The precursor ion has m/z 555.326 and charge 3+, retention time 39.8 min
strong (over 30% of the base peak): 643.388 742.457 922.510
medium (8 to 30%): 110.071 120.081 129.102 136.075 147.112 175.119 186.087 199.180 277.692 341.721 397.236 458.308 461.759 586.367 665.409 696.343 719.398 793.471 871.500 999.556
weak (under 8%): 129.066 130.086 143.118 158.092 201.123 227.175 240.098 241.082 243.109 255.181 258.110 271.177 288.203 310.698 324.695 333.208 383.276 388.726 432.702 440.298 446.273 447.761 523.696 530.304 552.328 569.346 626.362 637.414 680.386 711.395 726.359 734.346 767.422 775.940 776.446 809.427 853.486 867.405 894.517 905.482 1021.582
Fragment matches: [(175.119, "y1"), (288.203, "y2"), (458.308, "y4"), (586.367, "y5"), (643.388, "y6"), (742.457, "y7"), (871.500, "y8"), (999.556, "y9"), (719.398, "y13^2"), (775.940, "y14^2"), (227.175, "b2"), (383.276, "b3"), (440.298, "b4"), (665.409, "b6"), (333.208, "b6^2"), (793.471, "b7"), (397.236, "b7^2"), (922.510, "b8"), (461.759, "b8^2"), (1021.582, "b9"), (158.092, "y1-NH3"), (271.177, "y2-NH3"), (569.346, "y5-NH3"), (626.362, "y6-NH3"), (853.486, "y8-H2O"), (767.422, "y14-NH3^2"), (324.695, "b6-NH3^2"), (776.446, "b7-NH3"), (388.726, "b7-NH3^2"), (905.482, "b8-NH3"), (199.180, "a2"), (637.414, "a6"), (894.517, "a8"), (186.087, "int. GQ"), (240.098, "int. QE-H2O"), (243.109, "int. GQG"), (258.110, "int. QE")]
Best hit: LIRGPQQEVGQGIIR (99%)
Mods: none
Elemental formula: C72H126N24O21
Calculated monoisotopic mass: 1662.9529 Da
Explained intensity: 74%
Protein's organism: Brassica napus
Measured neutral mass: 1662.956 Da

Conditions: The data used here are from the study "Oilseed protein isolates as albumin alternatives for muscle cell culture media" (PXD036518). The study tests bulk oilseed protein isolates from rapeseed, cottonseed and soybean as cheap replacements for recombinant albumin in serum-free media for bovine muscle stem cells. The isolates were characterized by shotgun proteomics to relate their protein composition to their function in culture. Alkaline extraction (pH 12.5), acid precipitation (pH 4.5), resolubilization at pH 7.2, 3 kDa ultrafiltration; DTT/IAA, S-trap trypsin digestion; nanoLC C18 100-min gradient, Orbitrap Exploris 480 DDA. For digestion, trypsin was used. Measured on Orbitrap Exploris 480 (HCD).